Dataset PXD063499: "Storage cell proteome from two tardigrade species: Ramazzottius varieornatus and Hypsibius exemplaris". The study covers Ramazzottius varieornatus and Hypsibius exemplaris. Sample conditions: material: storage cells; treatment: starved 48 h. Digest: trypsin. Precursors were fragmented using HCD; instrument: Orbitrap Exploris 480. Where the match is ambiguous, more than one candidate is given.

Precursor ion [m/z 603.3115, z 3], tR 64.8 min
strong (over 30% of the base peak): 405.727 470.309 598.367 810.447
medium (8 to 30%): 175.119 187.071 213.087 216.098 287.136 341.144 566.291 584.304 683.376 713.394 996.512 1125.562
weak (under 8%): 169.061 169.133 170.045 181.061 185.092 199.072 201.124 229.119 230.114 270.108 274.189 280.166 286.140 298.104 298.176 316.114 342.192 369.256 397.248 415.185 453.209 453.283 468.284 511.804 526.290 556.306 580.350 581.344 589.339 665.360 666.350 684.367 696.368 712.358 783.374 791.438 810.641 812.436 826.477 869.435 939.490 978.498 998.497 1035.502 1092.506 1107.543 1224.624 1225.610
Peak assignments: 169.06 (internal-EG-H2O); 175.12 (y1); 185.09 (internal-PS); 187.07 (internal-EG); 199.07 (b2-NH3); 201.12 (internal-SL); 213.09 (internal-PD); 216.10 (b2); 229.12 (internal-VE); 270.11 (b3-NH3); 274.19 (y2); 280.17 (internal-PSL-H2O); 286.14 (internal-VEG); 287.14 (b3); 298.10 (internal-EGE-H2O); 298.18 (internal-PSL); 316.11 (internal-EGE); 341.14 (internal-PDQ); 397.25 (internal-PSLV); 405.73 (y7^2); 415.19 (internal-VEGE); 453.21 (b5-H2O); 453.28 (y4-NH3); 470.31 (y4); 526.29 (internal-PSLVE); 556.31 (a6); 566.29 (b6-H2O); 581.34 (y5-NH3); 584.30 (b6); 598.37 (y5); 665.36 (b7-H2O); 666.35 (b7-NH3); 683.38 (b7); 696.37 (y6-NH3); 713.39 (y6); 810.45 (y7); 869.44 (b9); 939.49 (y8); 978.50 (y9-H2O); 996.51 (y9); 1107.54 (y10-H2O); 1125.56 (y10); 1224.62 (y11)
Top hit: SQAPSLVEGEPDQPVVR (high, 99%)
Modified residues: none; Formula: C77H126N22O28; Mass error: +0.8 ppm; Protein: (S)-3-amino-2-methylpropionate transaminase (RvY_12800-1, A0A1D1VKR1); Location: 37-53; Measured neutral mass: 1806.913 Da; Residues the ladder does not order: S1-Q2, P4-L6, P14-V15